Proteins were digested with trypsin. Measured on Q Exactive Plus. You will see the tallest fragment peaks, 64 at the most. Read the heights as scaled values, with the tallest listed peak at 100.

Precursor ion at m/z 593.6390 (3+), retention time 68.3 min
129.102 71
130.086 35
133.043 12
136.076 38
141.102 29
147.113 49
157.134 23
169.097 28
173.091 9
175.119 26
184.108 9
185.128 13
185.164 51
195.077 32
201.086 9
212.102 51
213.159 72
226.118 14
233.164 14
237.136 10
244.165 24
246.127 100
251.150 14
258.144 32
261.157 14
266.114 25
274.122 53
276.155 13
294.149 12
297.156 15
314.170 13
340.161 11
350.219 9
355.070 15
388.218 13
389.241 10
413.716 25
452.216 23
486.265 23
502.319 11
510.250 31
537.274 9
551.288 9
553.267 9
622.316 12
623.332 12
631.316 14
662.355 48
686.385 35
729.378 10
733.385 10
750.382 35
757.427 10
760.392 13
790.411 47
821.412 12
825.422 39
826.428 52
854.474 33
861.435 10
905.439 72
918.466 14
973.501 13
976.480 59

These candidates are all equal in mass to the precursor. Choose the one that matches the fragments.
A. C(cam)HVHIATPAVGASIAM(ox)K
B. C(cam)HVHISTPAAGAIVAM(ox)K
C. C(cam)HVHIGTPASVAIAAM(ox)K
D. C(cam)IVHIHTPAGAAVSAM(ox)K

D, which is C(cam)IVHIHTPAGAAVSAM(ox)K.

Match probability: 0.99
Explained peaks:
ion	m/z
y1-H2O	129.102
y1-NH3	130.086
a1	133.043
y1	147.113
internal PAG	226.118
a2	246.127
internal AVS	258.144
b2	274.122
y2	294.149
internal PAGA	297.156
internal IVH	350.219
y4-CH4SO	388.218
y4	452.216
b4	510.250
y5	551.288
y6	622.316
b5	623.332
y8-CH4SO	686.385
y8	750.382
b6	760.392
y9	821.412
y10-CH4SO	854.474
b7	861.435
y10	918.466